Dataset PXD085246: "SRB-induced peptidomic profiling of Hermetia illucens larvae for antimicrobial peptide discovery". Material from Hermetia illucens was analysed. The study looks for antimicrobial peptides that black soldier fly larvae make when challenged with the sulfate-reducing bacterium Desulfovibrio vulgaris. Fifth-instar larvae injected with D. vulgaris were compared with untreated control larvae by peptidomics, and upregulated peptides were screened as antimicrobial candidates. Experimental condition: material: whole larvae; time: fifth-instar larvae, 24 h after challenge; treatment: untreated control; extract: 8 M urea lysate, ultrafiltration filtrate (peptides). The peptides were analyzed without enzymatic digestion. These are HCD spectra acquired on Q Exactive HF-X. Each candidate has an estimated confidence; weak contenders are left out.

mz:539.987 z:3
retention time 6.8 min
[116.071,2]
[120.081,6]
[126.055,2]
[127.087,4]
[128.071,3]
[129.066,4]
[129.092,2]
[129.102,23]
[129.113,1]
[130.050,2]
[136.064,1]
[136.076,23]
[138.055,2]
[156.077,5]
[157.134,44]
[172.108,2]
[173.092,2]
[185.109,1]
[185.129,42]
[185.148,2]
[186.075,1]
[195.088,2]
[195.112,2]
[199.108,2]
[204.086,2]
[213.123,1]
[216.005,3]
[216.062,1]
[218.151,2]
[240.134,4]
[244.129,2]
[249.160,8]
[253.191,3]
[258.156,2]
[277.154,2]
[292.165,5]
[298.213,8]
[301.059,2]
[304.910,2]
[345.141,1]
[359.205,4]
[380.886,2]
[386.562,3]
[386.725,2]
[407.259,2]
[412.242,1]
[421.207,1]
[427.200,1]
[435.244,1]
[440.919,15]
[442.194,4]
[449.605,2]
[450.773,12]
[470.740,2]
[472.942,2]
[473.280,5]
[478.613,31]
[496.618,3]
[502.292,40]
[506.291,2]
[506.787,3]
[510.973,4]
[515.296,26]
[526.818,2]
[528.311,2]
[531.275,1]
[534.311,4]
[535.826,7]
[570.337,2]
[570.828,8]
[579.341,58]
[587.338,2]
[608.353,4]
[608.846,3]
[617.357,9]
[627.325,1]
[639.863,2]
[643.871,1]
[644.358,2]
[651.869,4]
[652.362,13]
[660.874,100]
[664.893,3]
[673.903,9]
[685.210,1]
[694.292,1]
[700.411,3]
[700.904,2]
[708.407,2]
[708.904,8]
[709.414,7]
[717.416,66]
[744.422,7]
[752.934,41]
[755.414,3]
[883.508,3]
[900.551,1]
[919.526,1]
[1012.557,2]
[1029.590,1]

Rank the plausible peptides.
{"LALYKEKKERPRS": 0.99}

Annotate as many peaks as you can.
359.205 y3+
258.156 y4++
386.725 y6++
450.773 y7++
1029.590 y8+
579.341 y9++
660.874 y10++
440.919 y10+++
717.416 y11++
478.613 y11+++
752.934 y12++
502.292 y12+++
185.129 b2+
298.213 b3+
627.325 y5-NH3+
755.414 y6-NH3+
883.508 y7-NH3+
1012.557 y8-NH3+
506.291 y8-H2O++
570.337 y9-H2O++
570.828 y9-NH3++
651.869 y10-H2O++
652.362 y10-NH3++
708.407 y11-H2O++
708.904 y11-NH3++
744.422 y12-NH3++
700.411 b6-H2O+
157.134 a2+
534.311 precursor-NH3+++
249.160 internal-LY-CO
277.154 internal-LY
292.165 internal-YK
421.207 internal-YKE
129.113 imm R
136.076 imm Y